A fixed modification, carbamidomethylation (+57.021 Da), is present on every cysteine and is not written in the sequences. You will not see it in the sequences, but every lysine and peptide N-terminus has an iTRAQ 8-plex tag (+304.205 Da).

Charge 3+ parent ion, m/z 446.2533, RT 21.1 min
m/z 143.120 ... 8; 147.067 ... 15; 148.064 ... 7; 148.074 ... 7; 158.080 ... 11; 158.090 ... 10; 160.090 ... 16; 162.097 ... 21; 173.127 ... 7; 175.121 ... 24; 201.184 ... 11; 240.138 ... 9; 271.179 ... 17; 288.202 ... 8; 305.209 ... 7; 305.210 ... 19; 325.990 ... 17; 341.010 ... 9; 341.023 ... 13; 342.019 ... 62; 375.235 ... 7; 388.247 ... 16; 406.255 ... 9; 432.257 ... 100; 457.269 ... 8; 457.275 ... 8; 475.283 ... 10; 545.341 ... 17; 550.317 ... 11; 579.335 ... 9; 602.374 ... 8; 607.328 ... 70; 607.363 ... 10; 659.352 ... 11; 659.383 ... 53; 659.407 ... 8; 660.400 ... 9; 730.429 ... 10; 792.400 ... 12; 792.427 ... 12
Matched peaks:
158.090,y1-NH3
175.121,y1
271.179,y2-NH3
288.202,y2
375.235,y3
406.255,b1
432.257,y4
475.283,b2-H2O
545.341,y5
550.317,b3
607.328,b4
659.383,y7
730.429,y8
792.427,b7
ID: TSGGAGGLGSLR
Certainty: confident
Modified residues: only the fixed ones
Elemental formula: C48[13C]7H97N18[15N]O19
Mass error: -2.4 ppm
From protein: Desmin (DES, A0ABI7XZW9)
Residues: 101-112
Taxon: Felis catus
Observed mass: 1335.738 Da

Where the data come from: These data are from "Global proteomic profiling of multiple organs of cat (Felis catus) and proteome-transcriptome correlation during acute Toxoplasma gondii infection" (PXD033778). Source organism: Felis catus. Proteolysis was carried out with trypsin. Instrument | TripleTOF 5600.